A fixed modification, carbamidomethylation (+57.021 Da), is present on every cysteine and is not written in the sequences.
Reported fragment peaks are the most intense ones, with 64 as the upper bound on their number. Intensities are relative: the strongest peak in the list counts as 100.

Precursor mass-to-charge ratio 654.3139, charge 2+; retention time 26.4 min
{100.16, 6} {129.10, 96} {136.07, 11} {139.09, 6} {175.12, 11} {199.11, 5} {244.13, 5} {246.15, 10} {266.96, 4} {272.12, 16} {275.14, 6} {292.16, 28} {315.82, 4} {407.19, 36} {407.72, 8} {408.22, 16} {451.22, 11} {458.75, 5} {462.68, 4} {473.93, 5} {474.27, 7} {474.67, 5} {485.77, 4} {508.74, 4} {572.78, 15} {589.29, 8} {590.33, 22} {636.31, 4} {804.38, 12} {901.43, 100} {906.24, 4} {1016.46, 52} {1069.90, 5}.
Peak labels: 175.12 y1+ +R | 246.15 y2+ +A | 474.27 y4+ +VE | 589.29 y5+ +D | 804.38 y7+ +SQ | 901.43 y8+ +P | 451.22 y8++ | 1016.46 y9+ +D | 508.74 y9++ | 572.78 y10++ +K | 292.16 b2+ +YK | 407.19 b3+ +D | 275.14 b2-NH3+ | 244.13 internal KD | 136.07 immonium Y
What it could be:
  YKDPSQDVEAR (very strong)
Modifications: none
Calculated mass: 1306.6153 Da
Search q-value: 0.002
Observed mass: 1306.613 Da
Residues whose order the peaks leave open: S5-Q6, V8-E9

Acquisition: The biological material was derived from Marchantia polymorpha. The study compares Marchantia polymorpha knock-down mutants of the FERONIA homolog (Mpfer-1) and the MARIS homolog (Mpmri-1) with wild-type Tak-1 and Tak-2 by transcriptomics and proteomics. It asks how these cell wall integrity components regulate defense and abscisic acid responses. Proteolysis was carried out with trypsin. Spectra from Q Exactive Plus, fragmentation method HCD.